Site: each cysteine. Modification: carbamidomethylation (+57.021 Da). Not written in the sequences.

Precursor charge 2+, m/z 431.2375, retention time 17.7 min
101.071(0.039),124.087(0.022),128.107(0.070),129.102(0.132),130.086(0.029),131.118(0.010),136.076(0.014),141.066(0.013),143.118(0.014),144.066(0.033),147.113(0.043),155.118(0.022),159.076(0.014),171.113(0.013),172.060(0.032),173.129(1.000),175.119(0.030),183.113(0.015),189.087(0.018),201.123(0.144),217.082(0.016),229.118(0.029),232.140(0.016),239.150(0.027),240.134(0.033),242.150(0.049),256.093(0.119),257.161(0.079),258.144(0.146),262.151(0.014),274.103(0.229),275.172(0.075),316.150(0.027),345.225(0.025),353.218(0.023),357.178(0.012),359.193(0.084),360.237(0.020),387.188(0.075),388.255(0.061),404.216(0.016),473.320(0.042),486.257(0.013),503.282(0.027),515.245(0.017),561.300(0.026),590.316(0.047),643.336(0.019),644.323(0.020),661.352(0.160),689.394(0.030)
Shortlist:
- TVASDLQK: 99%
PTMs: none
Elemental formula: C36H64N10O14
Calculated monoisotopic mass: 860.4603 Da
Intensity explained: 83%
Bond coverage: 6 of 7
Observed mass: 860.460 Da
Stretches of unproven order: T1-V2
Peak annotations: 173.13 a2, 274.10 int ASD, 661.35 y6, 258.14 y2-NH3, 201.12 b2, 129.10 y1-H2O, 256.09 int ASD-H2O, 359.19 b4, 257.16 y2-H2O, 387.19 int ASDL, 275.17 y2, 388.26 y3, 242.15 int LQ, 590.32 y5, 147.11 y1, 101.07 imm(Q), 130.09 y1-NH3, 229.12 int DL, 503.28 y4, 316.15 int SDL, 644.32 y6-NH3, 643.34 y6-H2O, 183.11 b2-H2O, 159.08 int AS, 143.12 int VA-CO, 141.07 int AS-H2O, 171.11 int VA, 486.26 y4-NH3, 357.18 int DLQ

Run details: The sample: run type: standard. The technique used to fragment the peptides was HCD. Sample: chemically synthesised peptides.